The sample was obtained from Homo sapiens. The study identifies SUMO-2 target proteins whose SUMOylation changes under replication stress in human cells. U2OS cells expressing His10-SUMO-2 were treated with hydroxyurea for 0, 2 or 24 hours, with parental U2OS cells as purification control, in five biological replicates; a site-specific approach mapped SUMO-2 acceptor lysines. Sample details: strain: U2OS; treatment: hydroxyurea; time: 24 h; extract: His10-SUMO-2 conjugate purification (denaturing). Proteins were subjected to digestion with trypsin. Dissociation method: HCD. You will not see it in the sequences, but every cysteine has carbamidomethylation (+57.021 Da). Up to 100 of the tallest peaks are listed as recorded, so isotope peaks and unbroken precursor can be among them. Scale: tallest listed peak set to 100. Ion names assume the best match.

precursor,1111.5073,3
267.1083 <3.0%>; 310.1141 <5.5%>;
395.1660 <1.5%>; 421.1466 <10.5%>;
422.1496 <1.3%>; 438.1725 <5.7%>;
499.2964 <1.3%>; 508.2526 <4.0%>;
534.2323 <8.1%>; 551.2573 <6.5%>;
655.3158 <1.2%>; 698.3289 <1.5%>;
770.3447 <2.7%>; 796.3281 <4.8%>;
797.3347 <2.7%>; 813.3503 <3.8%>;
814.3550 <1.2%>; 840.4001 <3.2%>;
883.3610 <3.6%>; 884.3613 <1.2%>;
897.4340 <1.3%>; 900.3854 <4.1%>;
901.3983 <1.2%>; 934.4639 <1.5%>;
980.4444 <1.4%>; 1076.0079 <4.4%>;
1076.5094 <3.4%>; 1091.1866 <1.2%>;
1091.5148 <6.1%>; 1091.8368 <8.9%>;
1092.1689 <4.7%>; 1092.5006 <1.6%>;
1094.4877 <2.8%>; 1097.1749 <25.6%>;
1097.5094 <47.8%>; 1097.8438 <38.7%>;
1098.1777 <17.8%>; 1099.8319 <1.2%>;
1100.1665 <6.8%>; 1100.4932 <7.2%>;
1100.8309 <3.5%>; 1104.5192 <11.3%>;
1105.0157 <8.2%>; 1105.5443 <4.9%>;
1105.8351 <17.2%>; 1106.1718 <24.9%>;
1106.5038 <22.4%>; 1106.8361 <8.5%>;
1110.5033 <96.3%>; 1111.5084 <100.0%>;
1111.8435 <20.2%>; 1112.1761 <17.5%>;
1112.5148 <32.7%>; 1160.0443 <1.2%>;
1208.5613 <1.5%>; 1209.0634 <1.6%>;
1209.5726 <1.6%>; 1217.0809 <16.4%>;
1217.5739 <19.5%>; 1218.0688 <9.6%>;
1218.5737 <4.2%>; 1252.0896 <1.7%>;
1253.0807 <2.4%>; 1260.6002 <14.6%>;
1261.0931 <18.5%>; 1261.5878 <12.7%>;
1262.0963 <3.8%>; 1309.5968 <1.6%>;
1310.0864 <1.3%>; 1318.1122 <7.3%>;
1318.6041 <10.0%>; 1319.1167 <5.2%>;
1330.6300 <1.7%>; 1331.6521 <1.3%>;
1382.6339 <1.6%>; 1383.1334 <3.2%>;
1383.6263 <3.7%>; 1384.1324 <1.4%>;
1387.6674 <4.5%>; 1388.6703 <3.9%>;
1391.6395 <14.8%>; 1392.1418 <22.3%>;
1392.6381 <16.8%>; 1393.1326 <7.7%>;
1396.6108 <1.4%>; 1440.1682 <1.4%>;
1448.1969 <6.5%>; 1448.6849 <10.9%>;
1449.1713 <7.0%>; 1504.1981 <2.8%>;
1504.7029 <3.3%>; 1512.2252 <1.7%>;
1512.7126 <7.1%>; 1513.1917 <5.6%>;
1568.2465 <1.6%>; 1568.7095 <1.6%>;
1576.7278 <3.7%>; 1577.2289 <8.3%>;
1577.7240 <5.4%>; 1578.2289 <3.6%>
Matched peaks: 310.1141 [b2], 421.1466 [b3-NH3], 422.1496 [b3-NH3 13C], 438.1725 [b3], 499.2964 [y4], 534.2323 [b4-NH3], 551.2573 [b4], 698.3289 [b5], 796.3281 [b6-NH3], 797.3347 [b6-NH3 13C], 813.3503 [b6], 814.3550 [b6 13C], 883.3610 [b7-NH3], 884.3613 [b7-NH3 13C], 900.3854 [b7], 934.4639 [y8], 1076.0079 [y20(2+)], 1076.5094 [y20(2+) 13C], 1104.5192 [y21(2+)], 1105.0157 [y21(2+) 13C], 1105.8351 [parent-NH3(3+)], 1106.1718 [parent-NH3(3+) 13C], 1106.5038 [parent-NH3(3+) 13C2], 1106.8361 [parent-NH3(3+) 13C3], 1111.5084 [parent(3+)], 1111.8435 [parent(3+) 13C], 1112.1761 [parent(3+) 13C2], 1112.5148 [parent(3+) 13C3], 1160.0443 [y22-NH3(2+)], 1208.5613 [y23-NH3(2+)], 1209.0634 [y23-NH3(2+) 13C], 1209.5726 [y23-NH3(2+) 13C2], 1217.0809 [y23(2+)], 1217.5739 [y23(2+) 13C], 1218.0688 [y23(2+) 13C2], 1218.5737 [y23(2+) 13C3], 1252.0896 [y24-NH3(2+)], 1260.6002 [y24(2+)], 1261.0931 [y24(2+) 13C], 1261.5878 [y24(2+) 13C2], 1262.0963 [y24(2+) 13C3], 1309.5968 [y25-NH3(2+)], 1318.1122 [y25(2+)], 1318.6041 [y25(2+) 13C], 1319.1167 [y25(2+) 13C2], 1330.6300 [y12], 1382.6339 [y26-H2O(2+)], 1383.1334 [y26-NH3(2+)], 1383.6263 [y26-NH3(2+) 13C], 1384.1324 [y26-NH3(2+) 13C2], 1387.6674 [y13], 1388.6703 [y13 13C], 1391.6395 [y26(2+)], 1392.1418 [y26(2+) 13C], 1392.6381 [y26(2+) 13C2], 1393.1326 [y26(2+) 13C3], 1448.1969 [y27(2+)], 1512.2252 [y28(2+)], 1568.2465 [y29-NH3(2+)], 1576.7278 [y29(2+)], 1577.2289 [y29(2+) 13C], 1577.7240 [y29(2+) 13C2], 1578.2289 [y29(2+) 13C3]
Potential peptides:
- [Carbamyl]-HEQIFDSPQGPNFNGPHGPGNQSFSNPLNR (0.99)
Matched intensity: 63% | Bond coverage: 13 of 29 | Precursor neutral mass: 3331.500 Da | Stretches of unproven order: P8-Q9, P11-H17, P19-Q22, S23-N26, P27-R30